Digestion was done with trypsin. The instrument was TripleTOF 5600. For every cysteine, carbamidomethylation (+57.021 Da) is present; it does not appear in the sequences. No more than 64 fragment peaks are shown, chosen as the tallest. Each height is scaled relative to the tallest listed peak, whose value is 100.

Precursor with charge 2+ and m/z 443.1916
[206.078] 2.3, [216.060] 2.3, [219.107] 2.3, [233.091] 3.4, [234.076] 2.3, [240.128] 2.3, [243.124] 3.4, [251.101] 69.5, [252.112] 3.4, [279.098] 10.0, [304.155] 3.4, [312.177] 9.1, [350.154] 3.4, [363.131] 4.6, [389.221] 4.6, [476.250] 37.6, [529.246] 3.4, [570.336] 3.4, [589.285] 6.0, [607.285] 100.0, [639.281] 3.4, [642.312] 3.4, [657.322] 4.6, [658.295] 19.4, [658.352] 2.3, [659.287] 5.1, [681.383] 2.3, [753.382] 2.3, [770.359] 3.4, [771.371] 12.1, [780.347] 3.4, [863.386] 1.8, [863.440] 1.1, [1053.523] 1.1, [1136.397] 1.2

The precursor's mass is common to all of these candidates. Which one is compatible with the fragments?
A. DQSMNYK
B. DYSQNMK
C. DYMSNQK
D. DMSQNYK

Select C (DYMSNQK). Count the b and y ions that match: 1 for A, 3 for B, 5 for C and 1 for D.

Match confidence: high
Ions assigned: {"389.22": "y3", "476.25": "y4", "607.29": "y5", "304.16": "y5^2", "770.36": "y6", "279.10": "b2", "589.29": "y5-H2O", "251.10": "a2"}